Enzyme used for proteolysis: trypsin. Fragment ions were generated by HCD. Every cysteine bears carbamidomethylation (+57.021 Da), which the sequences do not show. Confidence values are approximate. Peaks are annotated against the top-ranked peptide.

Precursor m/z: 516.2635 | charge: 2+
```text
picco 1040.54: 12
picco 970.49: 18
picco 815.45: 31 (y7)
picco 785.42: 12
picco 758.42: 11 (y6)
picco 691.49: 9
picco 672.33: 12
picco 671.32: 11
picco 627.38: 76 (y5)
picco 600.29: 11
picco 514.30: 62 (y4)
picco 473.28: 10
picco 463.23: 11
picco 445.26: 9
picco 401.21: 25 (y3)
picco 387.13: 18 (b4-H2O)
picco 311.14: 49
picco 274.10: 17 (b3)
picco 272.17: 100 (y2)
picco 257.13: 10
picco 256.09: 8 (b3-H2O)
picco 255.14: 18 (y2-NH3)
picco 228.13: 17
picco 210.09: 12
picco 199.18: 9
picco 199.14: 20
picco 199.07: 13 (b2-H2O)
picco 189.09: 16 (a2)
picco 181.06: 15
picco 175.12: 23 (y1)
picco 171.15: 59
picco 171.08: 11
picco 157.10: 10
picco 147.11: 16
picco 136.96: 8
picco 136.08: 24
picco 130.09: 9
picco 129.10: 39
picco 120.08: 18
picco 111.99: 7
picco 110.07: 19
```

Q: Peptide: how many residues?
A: Length: 9 residues.

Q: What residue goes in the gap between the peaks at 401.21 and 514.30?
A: A gap of 113.09 fits leucine or isoleucine (L/I), residue mass 113.08.

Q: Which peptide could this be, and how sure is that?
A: ESGMLIEPR (0.99)